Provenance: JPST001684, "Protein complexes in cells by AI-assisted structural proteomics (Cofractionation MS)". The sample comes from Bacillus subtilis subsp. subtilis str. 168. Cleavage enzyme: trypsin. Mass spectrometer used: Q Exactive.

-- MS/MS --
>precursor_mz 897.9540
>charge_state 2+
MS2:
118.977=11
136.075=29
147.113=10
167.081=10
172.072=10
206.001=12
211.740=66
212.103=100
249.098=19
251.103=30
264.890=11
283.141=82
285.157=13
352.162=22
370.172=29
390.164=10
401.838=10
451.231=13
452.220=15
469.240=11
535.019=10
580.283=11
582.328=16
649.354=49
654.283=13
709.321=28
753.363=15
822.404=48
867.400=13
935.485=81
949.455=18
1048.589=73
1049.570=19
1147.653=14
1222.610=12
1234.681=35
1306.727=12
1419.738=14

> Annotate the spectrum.
452.220: y3 | 580.283: y4 | 709.321: y5 | 822.404: y6 | 935.485: y7 | 1048.589: y8 | 1147.653: y9 | 1234.681: y10 | 1419.738: y12 | 251.103: a2 | 370.172: int. PNAS | 469.240: int. PNASV | 136.075: Imm-Y

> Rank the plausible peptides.
DYPNASVILLEQNYR
P(correct): 0.99

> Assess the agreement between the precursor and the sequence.
The error is -0.8 ppm relative to the theoretical m/z of 897.9547.

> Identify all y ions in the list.
y3, y4, y5, y6, y7, y8, y9, y10 and y12.

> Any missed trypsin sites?
No missed sites.

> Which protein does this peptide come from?
ATP-dependent DNA helicase PcrA (pcrA, O34580), residues 273 to 287.